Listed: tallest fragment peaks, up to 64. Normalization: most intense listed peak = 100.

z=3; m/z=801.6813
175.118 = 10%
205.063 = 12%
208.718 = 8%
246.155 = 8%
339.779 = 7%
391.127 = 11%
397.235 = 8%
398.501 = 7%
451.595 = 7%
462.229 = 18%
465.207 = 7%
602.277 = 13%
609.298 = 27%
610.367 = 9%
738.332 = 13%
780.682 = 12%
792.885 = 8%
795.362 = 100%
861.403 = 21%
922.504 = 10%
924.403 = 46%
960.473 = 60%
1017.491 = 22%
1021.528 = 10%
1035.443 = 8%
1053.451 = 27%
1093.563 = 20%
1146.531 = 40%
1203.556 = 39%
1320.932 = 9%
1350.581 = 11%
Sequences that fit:
1. AFVH[Carbamidomethyl]WYVGEGM[Oxidation]EEGEFSEAR, probability 30%
2. [Carbamidomethyl]-AFVHWYVGEGM[Oxidation]EEGEFSEAR, probability 30%
These differ only in where the modification sits.
Measured neutral mass: 2402.022 Da
Marked peaks (first sequence):
mz,ion
175.12,y1
205.06,GM[Oxidation] internal
246.16,y2
391.13,GEGM[Oxidation] internal
462.23,y4
602.28,b10²⁺
609.30,y5
738.33,y6
795.36,y7
861.40,b6
924.40,y8
960.47,b7
1017.49,b8
1035.44,y9-H2O
1053.45,y9
1146.53,b9
1203.56,b10
1350.58,b11

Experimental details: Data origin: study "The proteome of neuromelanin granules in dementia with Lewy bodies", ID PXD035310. Organism: Homo sapiens. The peptides result from digestion with trypsin. The fragmentation method was HCD, and the measurements were made on Orbitrap Fusion Lumos.